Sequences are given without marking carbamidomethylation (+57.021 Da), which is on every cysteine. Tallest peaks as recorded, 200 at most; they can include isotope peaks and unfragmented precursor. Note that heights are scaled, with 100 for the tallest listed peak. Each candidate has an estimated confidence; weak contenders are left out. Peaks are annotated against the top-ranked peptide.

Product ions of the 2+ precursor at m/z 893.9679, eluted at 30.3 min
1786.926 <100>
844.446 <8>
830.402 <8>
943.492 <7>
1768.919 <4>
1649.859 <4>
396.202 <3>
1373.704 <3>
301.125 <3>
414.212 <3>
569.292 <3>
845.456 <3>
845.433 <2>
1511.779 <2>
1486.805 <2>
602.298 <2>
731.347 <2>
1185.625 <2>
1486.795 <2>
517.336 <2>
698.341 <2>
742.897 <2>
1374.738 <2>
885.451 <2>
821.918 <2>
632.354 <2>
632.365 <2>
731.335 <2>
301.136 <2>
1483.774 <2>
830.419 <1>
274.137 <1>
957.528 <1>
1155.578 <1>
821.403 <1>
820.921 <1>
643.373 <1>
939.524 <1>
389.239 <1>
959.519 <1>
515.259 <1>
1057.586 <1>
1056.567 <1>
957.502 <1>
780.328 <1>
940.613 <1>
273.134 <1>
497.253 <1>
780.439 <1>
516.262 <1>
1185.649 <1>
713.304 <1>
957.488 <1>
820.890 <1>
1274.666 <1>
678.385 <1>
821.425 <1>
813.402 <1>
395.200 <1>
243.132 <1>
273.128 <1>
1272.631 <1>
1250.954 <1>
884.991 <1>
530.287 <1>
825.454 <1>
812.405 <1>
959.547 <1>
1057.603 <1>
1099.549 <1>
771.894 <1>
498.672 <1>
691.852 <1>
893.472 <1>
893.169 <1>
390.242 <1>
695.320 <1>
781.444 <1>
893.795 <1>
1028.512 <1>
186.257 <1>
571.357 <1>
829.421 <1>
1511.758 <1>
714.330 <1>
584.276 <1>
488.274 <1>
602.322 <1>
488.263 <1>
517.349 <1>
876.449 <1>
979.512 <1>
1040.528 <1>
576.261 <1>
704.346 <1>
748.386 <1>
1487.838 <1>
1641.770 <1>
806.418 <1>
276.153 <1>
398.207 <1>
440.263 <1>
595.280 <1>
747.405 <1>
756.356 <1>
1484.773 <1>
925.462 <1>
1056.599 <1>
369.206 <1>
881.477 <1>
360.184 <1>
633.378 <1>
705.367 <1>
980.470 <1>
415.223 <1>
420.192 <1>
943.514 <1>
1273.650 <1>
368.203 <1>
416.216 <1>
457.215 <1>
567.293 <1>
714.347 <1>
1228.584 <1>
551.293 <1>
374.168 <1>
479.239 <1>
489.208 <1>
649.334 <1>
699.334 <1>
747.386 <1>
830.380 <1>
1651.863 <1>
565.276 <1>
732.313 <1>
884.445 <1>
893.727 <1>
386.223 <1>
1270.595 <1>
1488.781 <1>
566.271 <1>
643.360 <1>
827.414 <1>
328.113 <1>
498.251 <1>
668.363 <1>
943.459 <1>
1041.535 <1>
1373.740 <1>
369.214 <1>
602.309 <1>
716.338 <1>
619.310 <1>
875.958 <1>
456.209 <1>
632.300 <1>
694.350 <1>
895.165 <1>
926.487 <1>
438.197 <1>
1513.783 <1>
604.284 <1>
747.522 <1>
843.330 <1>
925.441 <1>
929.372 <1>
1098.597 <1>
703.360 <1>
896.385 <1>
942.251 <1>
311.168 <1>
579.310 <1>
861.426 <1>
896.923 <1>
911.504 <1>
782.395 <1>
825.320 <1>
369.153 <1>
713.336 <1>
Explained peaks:
- 276.15: y2
- 389.24: y3
- 517.34: y4
- 632.37: y5
- 747.39: y6
- 844.45: y7
- 957.53: y8
- 1056.60: y9
- 1185.63: y10
- 1373.70: y12
- 1486.81: y13
- 1649.86: y14
- 301.13: b2
- 414.21: b3
- 515.26: b4
- 602.30: b5
- 731.34: b6
- 830.40: b7
- 943.49: b8
- 1040.53: b9
- 1155.58: b10
- 1270.60: b11
- 1511.78: b13
- 820.92: b14(2+)
- 827.41: y7-NH3
- 939.52: y8-H2O
- 396.20: b3-H2O
- 497.25: b4-H2O
- 584.28: b5-H2O
- 713.34: b6-H2O
- 812.41: b7-H2O
- 925.46: b8-H2O
- 569.29: b10-H2O(2+)
- 273.13: a2
- 386.22: a3
- 1483.77: a13
- 885.45: precursor-NH3(2+)
- 1786.93: precursor
- 328.11: int. PDD
- 456.21: int. PDDK
- 698.34: int. PDDKIE
- 390.24: y3 isotope
- 821.43: b14(2+) isotope
- 845.46: y7 isotope
- 1041.54: b9 isotope
- 1484.77: a13 isotope
Candidates:
- HYITSEVLPDDKIEK, very strong
Mods: none
Theoretical neutral mass: 1785.9149 Da
Error: +3.6 ppm
Explained intensity: 69%
Observed mass: 1785.921 Da

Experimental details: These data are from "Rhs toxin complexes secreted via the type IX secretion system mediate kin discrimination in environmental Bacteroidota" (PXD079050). Sample source (organism): Chryseobacterium nematophagum. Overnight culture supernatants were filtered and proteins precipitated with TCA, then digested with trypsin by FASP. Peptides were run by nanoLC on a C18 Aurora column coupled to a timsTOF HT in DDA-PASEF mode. The sample: material: culture supernatant (secreted proteins); time: overnight culture; extract: TCA precipitation. The proteins underwent trypsin digestion. Instrument for these spectra: timsTOF HT.